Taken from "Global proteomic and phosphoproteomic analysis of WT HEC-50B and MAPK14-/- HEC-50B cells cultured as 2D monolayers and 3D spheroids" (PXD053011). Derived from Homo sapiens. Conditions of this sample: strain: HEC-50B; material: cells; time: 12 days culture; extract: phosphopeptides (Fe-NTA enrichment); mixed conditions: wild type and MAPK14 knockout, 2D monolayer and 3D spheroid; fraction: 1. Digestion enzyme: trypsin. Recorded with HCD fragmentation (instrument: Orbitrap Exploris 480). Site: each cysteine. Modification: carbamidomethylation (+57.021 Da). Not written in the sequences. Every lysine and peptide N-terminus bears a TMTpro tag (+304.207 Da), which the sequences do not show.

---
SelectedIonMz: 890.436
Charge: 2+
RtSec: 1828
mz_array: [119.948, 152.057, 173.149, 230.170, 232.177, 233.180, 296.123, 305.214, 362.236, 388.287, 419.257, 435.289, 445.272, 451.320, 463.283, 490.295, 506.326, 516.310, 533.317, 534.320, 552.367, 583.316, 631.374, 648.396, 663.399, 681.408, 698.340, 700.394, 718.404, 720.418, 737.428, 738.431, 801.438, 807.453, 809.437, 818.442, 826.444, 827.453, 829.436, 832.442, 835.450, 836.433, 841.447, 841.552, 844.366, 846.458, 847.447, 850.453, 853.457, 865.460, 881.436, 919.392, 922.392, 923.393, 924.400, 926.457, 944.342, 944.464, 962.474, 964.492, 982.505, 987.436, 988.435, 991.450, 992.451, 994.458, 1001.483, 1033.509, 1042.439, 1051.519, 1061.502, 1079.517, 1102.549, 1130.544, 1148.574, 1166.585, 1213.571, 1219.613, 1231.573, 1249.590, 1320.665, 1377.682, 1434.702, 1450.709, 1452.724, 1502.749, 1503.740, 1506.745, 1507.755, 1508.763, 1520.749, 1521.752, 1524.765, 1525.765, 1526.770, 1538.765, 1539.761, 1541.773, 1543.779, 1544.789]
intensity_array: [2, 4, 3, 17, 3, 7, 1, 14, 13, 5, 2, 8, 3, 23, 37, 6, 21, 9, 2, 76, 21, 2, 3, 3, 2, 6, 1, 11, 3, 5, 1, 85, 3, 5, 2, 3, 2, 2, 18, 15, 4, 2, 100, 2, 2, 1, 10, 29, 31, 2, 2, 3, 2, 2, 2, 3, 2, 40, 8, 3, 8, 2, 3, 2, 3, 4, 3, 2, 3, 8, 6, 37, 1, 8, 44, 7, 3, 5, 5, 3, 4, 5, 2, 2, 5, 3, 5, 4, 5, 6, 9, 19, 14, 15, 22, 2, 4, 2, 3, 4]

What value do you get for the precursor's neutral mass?
M = (m/z − 1.00728) × 2 = 1778.857 Da.

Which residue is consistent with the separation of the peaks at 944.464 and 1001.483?
Subtraction gives 57.019, which matches the residue mass of glycine (G) (57.021).

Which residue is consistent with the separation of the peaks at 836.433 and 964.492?
Peak-to-peak difference 128.059; matches glutamine (Q), residue mass 128.059.

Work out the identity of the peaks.
y1+ +K 451.320; y4+ +GFT[+79.9663] 836.433; y5+ +Q 964.492; b1+ +N 419.257; b5+ 944.464; b6+ +G 1001.483; b5-H2O+ 926.457; b7-H2O+ 1130.544; b8-H3PO4+ 1231.573; precursor-H3PO4++ 841.447; precursor-H2O++ 881.436

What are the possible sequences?
* NM[+15.9949]SYQGFT[+79.9663]K (0.90)

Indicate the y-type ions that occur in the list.
y1, y4 and y5.

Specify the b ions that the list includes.
b1, b5 and b6.

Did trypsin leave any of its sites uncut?
No missed sites.